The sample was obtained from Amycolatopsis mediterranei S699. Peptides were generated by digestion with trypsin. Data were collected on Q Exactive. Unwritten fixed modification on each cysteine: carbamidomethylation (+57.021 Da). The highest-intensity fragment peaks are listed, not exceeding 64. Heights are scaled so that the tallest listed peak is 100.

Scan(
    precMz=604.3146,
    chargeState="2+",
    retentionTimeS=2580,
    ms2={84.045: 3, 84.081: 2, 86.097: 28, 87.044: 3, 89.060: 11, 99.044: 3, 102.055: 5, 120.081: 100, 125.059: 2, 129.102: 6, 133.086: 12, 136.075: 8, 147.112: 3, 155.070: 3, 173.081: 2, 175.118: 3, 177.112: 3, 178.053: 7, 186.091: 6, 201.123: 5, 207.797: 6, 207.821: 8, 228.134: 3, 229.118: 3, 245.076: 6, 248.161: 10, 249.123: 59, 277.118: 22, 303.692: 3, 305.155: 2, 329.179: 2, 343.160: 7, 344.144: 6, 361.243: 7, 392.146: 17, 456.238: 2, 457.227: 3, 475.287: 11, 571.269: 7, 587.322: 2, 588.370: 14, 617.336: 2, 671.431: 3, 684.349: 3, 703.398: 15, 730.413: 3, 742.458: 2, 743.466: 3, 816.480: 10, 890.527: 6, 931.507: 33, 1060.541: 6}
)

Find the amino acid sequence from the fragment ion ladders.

The precursor ion (m/z 604.3146, charge 2+) has a neutral mass of 1206.615 Da.

Start at 19.018 (water plus a proton) and follow the y series from the C-terminus:
y1 147.112: +128.094 = K
y2 248.161: +101.049 = T
y3 361.243: +113.082 = L/I
y4 475.287: +114.044 = N
y5 588.370: +113.083 = L/I
y6 703.398: +115.028 = D
y7 816.480: +113.082 = L/I
y8 931.507: +115.027 = D
y9 1060.541: +129.034 = E
Delta (MH+ - last y): 147.08 = F

b ions, from the N-terminus, starting at a proton (1.007):
b2 277.118: +276.111 = a gap consistent with E + F
b3 392.146: +115.028 = D

Peptide matched to the spectrum: FEDLDINITK, computed mass 1206.613 Da. Note that the steps do not separate L from I.

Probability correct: 99%
Ions assigned:
84.045: immonium E-18
84.081: immonium K-17
86.097: immonium L/I
102.055: immonium E
120.081: immonium F
129.102: y1-18
147.112: y1
201.123: internal DL-28
228.134: internal IN
229.118: internal DL
245.076: internal ED
248.161: y2
249.123: a2
277.118: b2
329.179: internal NIT
343.160: internal DIN
344.144: internal DLD
361.243: y3
392.146: b3
457.227: internal DLDI
475.287: y4
588.370: y5
703.398: y6
816.480: y7
931.507: y8
1060.541: y9